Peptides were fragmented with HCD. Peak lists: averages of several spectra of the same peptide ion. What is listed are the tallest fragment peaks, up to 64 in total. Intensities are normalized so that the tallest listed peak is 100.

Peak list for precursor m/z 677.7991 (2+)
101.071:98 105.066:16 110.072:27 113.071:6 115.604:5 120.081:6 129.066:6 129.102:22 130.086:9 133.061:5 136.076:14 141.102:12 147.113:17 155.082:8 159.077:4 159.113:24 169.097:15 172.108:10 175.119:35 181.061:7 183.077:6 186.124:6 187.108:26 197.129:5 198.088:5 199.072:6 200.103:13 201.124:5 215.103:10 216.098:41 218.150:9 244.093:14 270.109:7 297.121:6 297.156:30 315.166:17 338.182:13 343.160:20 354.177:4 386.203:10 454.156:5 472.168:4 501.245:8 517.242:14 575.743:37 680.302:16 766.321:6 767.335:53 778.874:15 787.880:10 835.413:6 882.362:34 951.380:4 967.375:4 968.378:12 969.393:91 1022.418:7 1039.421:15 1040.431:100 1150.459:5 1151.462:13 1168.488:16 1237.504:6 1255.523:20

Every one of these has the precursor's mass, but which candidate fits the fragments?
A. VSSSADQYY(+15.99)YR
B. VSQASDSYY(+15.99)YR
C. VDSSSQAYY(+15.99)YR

Best fit: B
Tally of matched b and y ions: 7 for A, 13 for B and 6 for C.

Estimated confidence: 0.99
Ion assignments:
- y1, 175.119
- y2, 338.182
- y3, 517.242
- y4, 680.302
- y5, 767.335
- y6, 882.362
- y7, 969.393
- y8, 1040.431
- y9, 1168.488
- y10, 1255.523
- b2, 187.108
- b3, 315.166
- b4, 386.203
- y7-H2O, 951.380
- y8-H2O, 1022.418
- y9-NH3, 1151.462
- y9-H2O^2+, 575.743
- y10-H2O, 1237.504
- b2-H2O, 169.097
- b3-H2O, 297.156
- a2, 159.113
- int AS, 159.077
- int QA-CO, 172.108
- int SQ-H2O, 198.088
- int QA, 200.103
- int SQ, 216.098
- imm. Q, 101.071
- imm. Y, 136.076